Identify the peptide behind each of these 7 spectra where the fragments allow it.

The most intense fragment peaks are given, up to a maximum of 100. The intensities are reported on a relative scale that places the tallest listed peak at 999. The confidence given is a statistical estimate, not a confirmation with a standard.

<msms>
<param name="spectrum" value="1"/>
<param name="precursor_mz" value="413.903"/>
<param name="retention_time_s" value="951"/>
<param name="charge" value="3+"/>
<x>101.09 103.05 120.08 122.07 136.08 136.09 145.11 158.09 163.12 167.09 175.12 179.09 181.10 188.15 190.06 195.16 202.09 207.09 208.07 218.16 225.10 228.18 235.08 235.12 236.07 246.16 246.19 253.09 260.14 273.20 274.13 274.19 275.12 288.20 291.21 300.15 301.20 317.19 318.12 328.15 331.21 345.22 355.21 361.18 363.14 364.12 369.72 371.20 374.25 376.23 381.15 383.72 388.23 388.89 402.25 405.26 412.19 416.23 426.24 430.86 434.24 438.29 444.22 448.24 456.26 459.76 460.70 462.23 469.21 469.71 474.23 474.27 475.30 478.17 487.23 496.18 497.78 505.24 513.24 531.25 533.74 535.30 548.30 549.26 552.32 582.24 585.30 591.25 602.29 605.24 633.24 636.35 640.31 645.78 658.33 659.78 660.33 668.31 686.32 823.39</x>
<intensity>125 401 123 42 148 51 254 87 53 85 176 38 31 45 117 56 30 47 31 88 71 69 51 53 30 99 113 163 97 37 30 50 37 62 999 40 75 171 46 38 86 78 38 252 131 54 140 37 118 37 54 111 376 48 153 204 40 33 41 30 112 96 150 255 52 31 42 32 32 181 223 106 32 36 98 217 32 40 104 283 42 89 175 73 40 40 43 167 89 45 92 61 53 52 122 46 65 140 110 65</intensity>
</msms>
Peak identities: 175.12 -> y1 +R; 246.16 -> y2 +A; 345.22 -> y3 +V; 474.27 -> y4 +E; 660.33 -> y5 +E[+57.0215]; 823.39 -> y6 +Y; 383.72 -> b3²⁺ +[+144.1021]-K[+144.1021]YE[+57.0215]; 448.24 -> b4²⁺ +E; 497.78 -> b5²⁺ +V; 158.09 -> y1-NH3; 456.26 -> y4-H2O; 136.08 -> immonium Y; 145.11 -> cleaved tag
Best candidate: [+144.1021]-K[+144.1021]YE[+57.0215]EVAR (40%)

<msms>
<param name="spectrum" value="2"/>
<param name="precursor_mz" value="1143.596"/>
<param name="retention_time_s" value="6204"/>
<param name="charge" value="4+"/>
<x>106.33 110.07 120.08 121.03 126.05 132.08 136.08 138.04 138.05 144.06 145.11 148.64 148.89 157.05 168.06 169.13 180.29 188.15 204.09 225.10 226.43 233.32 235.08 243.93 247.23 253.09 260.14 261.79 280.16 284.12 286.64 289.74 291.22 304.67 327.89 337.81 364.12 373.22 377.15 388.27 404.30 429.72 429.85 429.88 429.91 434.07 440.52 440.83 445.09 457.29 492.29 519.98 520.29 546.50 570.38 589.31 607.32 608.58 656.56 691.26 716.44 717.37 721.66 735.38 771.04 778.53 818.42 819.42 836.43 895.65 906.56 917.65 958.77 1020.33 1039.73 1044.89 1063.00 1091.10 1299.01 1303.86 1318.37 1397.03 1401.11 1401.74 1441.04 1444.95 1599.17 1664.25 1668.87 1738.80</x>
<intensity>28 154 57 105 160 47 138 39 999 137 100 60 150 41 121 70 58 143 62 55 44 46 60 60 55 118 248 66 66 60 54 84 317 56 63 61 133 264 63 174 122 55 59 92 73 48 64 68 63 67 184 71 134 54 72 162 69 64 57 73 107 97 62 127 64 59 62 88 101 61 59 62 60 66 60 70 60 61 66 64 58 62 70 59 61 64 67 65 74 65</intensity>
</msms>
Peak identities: 291.22 -> y1 +K[+144.1021]; 404.30 -> y2 +L; 716.44 -> y5 +PTN; 492.29 -> y8²⁺ +VPA; 260.14 -> b1 +[+144.1021]-D; 373.22 -> b2 +L; 520.29 -> b3 +F; 607.32 -> b4 +S; 735.38 -> b5 +Q; 836.43 -> b6 +T; 589.31 -> b4-H2O; 717.37 -> b5-H2O; 818.42 -> b6-H2O; 110.07 -> immonium H; 120.08 -> immonium F; 136.08 -> immonium Y; 145.11 -> cleaved tag; 819.42 -> b6-H2O+i
Best candidate: [+144.1021]-DLFSQTLYTVSVSAVHDEGESPPVTAQETTRPVPAPTNLK[+144.1021] as its M+1 isotope (85%)
Intensity explained: 30%; Source protein: Collagen alpha-1(XII) chain (COL12A1, Q99715)

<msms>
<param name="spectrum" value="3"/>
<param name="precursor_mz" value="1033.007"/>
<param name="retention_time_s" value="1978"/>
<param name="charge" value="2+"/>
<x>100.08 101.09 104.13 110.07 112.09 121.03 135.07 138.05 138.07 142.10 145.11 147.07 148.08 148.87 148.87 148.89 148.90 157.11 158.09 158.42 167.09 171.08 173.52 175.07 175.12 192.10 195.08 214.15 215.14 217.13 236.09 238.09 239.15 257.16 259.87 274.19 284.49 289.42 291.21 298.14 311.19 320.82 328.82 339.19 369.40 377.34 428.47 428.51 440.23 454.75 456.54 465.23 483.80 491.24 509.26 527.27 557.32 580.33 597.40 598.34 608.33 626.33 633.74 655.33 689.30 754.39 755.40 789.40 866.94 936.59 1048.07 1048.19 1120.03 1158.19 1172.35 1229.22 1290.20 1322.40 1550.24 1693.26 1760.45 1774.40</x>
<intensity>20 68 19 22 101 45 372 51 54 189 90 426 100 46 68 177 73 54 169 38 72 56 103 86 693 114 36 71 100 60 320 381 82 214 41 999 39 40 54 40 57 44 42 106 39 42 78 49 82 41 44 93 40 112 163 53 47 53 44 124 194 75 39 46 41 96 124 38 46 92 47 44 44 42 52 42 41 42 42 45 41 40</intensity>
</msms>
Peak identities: 175.12 -> y1 +R; 274.19 -> y2 +V; 339.19 -> b1 +[+144.1021]-H[+57.0215]; 440.23 -> b2 +T; 527.27 -> b3 +S; 626.33 -> b4 +V; 754.39 -> b5 +Q; 157.11 -> y1-H2O; 158.09 -> y1-NH3; 257.16 -> y2-NH3; 509.26 -> b3-H2O; 608.33 -> b4-H2O; 311.19 -> a1; 598.34 -> a4; 110.07 -> immonium H; 112.09 -> immonium R-NH3; 145.11 -> cleaved tag
Best candidate: [+144.1021]-H[+57.0215]TSVQTTSSGSGPFTDVR (40%)

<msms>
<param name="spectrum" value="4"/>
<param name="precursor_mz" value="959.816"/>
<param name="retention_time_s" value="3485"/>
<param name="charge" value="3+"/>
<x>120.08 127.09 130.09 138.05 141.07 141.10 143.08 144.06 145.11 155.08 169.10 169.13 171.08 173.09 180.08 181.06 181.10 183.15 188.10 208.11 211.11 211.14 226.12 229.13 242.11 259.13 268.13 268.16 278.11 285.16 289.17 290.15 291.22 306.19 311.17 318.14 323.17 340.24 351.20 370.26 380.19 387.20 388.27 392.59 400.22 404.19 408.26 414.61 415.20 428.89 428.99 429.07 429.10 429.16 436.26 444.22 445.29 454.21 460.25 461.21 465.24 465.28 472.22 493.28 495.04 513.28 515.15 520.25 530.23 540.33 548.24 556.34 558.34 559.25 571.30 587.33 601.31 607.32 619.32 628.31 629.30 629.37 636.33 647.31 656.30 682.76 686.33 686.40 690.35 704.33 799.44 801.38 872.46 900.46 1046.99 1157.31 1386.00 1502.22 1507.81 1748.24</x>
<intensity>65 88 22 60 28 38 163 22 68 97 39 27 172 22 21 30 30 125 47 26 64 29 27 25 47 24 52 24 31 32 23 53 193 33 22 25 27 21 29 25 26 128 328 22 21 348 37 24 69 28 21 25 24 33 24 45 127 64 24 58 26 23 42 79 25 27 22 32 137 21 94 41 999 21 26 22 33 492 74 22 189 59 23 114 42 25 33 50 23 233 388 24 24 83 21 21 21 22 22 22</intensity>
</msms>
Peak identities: 291.22 -> y1 +K[+144.1021]; 388.27 -> y2 +P; 445.29 -> y3 +G; 558.34 -> y4 +P[+15.9949]; 629.37 -> y5 +A; 686.40 -> y6 +G; 799.44 -> y7 +P[+15.9949]; 400.22 -> y7²⁺; 607.32 -> y11²⁺; 289.17 -> b2 +[+144.1021]-GS; 404.19 -> b3 +D; 461.21 -> b4 +G; 548.24 -> b5 +S; 647.31 -> b6 +V; 704.33 -> b7 +G; 801.38 -> b8 +P; 900.46 -> b9 +V; 370.26 -> y2-H2O; 540.33 -> y4-H2O; 465.24 -> y8-NH3²⁺; 530.23 -> b5-H2O; 629.30 -> b6-H2O; 686.33 -> b7-H2O; 520.25 -> a5; 619.32 -> a6; 872.46 -> a9; 127.09 -> int. GP-CO; 141.10 -> int. PA-CO; 143.08 -> int. P[+15.9949]G-CO; 155.08 -> int. GP; 169.10 -> int. PA; 171.08 -> int. P[+15.9949]G; 183.15 -> int. PI-CO; 211.11 -> int. PP[+15.9949]; 211.14 -> int. PI; 226.12 -> int. GPA; 242.11 -> int. P[+15.9949]GA; 268.13 -> int. GPP[+15.9949]; 268.16 -> int. GPI; 311.17 -> int. GPVG; 318.14 -> int. P[+15.9949]GF; 323.17 -> int. PAGP; 415.20 -> int. PP[+15.9949]GF; 436.26 -> int. PAGPI; 493.28 -> int. PAGPIG; 559.25 -> int. P[+15.9949]GFP[+15.9949]GA; 120.08 -> immonium F; 145.11 -> cleaved tag
Best candidate: [+144.1021]-GSDGSVGPVGPAGPIGSAGPP[+15.9949]GFP[+15.9949]GAP[+15.9949]GPK[+144.1021] (35%)

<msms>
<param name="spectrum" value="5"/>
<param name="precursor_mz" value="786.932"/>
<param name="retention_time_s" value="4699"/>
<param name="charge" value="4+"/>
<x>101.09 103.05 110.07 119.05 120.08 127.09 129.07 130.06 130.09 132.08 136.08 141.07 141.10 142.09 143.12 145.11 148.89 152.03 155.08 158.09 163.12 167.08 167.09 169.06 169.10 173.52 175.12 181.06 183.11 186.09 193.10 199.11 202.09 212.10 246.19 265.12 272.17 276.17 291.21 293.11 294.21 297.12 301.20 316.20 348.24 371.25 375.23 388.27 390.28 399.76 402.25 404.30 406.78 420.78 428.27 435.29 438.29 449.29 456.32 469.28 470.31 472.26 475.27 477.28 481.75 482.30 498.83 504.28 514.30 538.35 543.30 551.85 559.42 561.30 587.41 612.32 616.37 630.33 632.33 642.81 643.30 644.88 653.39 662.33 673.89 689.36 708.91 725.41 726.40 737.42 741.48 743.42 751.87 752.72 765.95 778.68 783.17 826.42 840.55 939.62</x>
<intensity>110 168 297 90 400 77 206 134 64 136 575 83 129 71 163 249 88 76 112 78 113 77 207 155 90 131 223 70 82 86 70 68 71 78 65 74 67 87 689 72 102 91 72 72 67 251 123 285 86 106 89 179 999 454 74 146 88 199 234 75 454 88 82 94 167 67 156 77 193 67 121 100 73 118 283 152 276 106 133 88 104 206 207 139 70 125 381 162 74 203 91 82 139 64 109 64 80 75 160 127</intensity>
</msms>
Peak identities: 175.12 -> y1 +R; 276.17 -> y2 +T; 375.23 -> y3 +V; 504.28 -> y4 +E; 632.33 -> y5 +Q; 826.42 -> y6 +H[+57.0215]; 751.87 -> y12²⁺; 587.41 -> b3 +[+144.1021]-GLK[+144.1021]; 294.21 -> b3²⁺; 741.48 -> b5 +PG; 371.25 -> b5²⁺; 840.55 -> b6 +V; 420.78 -> b6²⁺; 939.62 -> b7 +V; 470.31 -> b7²⁺; 551.85 -> b8²⁺ +Y; 616.37 -> b9²⁺ +E; 644.88 -> b10²⁺ +G; 708.91 -> b11²⁺ +Q; 158.09 -> y1-NH3; 642.81 -> y10-H2O²⁺; 643.30 -> y10-NH3²⁺; 559.42 -> a3; 110.07 -> immonium H; 136.08 -> immonium Y; 145.11 -> cleaved tag
Best candidate: [+144.1021]-GLK[+144.1021]PGVVYEGQLISIQQYGH[+57.0215]QEVTR (55%); or [+144.1021]-GLK[+144.1021]PGVVYEGQLISIQQYGHQE[+57.0215]VTR (15%)

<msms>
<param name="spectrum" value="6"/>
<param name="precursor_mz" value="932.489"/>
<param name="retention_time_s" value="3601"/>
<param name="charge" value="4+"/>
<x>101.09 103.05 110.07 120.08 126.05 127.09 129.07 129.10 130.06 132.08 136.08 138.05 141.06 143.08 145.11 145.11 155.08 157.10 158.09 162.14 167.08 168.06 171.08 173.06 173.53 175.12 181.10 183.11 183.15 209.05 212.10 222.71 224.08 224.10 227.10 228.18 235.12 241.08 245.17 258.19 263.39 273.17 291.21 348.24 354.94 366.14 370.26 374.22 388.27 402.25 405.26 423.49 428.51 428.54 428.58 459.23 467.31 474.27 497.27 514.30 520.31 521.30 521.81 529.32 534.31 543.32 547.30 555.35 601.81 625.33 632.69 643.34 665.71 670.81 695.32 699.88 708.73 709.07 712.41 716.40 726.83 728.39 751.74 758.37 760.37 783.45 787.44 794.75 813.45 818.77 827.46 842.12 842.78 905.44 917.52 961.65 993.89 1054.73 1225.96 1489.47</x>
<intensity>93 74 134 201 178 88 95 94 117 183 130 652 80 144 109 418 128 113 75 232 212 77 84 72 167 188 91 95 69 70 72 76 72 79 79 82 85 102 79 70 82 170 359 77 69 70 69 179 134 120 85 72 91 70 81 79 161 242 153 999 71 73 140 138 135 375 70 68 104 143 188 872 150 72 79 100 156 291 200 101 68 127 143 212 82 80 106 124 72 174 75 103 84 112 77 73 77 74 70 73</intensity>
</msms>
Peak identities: 175.12 -> y1 +R; 514.30 -> y4 +PLE; 643.34 -> y5 +E; 758.37 -> y6 +D; 905.44 -> y7 +F; 601.81 -> y10²⁺ +PSI; 273.17 -> b1 +[+144.1021]-Q; 374.22 -> b2 +T; 543.32 -> b8²⁺; 699.88 -> b11²⁺ +PSE; 728.39 -> b12²⁺ +G; 632.69 -> b15³⁺ +PAK[+144.1021]; 665.71 -> b16³⁺ +V; 708.73 -> b17³⁺ +E; 751.74 -> b18³⁺ +E; 794.75 -> b19³⁺ +E; 842.12 -> b21³⁺ +AA; 158.09 -> y1-NH3; 497.27 -> y4-NH3; 625.33 -> y5-H2O; 534.31 -> b8-H2O²⁺; 245.17 -> a1; 712.41 -> int. PSGPTK[+144.1021]; 120.08 -> immonium F; 709.07 -> b17³⁺+i
Best candidate: [+144.1021]-QTPSGPTK[+144.1021]PSEGPAK[+144.1021]VEEEAAPSIFDEPLER as its M+1 isotope (99%)
Intensity explained: 39%; Source protein: Leiomodin-1 (LMOD1, P29536)

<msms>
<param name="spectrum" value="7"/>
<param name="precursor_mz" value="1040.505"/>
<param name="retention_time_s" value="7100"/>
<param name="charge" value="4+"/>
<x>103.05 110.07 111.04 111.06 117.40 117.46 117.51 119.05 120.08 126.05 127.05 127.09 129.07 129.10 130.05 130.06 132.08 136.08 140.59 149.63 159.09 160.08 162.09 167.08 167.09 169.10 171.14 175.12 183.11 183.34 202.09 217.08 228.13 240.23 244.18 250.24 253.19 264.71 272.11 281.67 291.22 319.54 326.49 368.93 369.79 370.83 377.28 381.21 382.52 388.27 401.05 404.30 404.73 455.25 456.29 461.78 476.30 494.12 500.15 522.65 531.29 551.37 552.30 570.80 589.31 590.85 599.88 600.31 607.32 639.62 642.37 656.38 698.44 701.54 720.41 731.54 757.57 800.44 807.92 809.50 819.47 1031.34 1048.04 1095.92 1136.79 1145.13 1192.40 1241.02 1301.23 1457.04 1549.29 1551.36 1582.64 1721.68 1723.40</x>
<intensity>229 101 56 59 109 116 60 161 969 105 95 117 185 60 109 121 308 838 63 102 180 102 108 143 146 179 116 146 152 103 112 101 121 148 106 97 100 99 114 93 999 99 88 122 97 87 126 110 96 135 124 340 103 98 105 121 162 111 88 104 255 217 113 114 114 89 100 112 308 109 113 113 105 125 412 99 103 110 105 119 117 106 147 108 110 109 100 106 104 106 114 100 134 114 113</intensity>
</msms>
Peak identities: 291.22 -> y1 +K[+144.1021]; 404.30 -> y2 +L; 551.37 -> y3 +F; 698.44 -> y4 +F; 570.80 -> y8²⁺; 607.32 -> b4; 720.41 -> b5 +I; 819.47 -> b6 +V; 589.31 -> b4-H2O; 120.08 -> immonium F; 136.08 -> immonium Y
Best candidate: [+144.1021]-FVSEIVDTVYEDGDSIQVGLVQYN[+0.9840]SDPTDEFFLK[+144.1021] as its M+1 isotope (30%); or [+144.1021]-FVSEIVDTVYEDGDSIQVGLVQYNSDPTDEFFLK[+144.1021] as its M+2 isotope (15%); or [+144.1021]-FVSEIVDTVYEDGDSIQ[+0.9840]VGLVQYNSDPTDEFFLK[+144.1021] as its M+1 isotope (5%); or [+144.1021]-FVSEIVDTVYEDGDSIQVGLVQ[+0.9840]YNSDPTDEFFLK[+144.1021] as its M+1 isotope (5%)

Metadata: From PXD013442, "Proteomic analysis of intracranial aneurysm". Material from Homo sapiens was analysed. Recorded for this sample: material: brain vessel tissue; groups in itraq mix: control and three intracranial aneurysm subgroups (pooled). The digestion used trypsin. These are HCD spectra acquired on LTQ Orbitrap.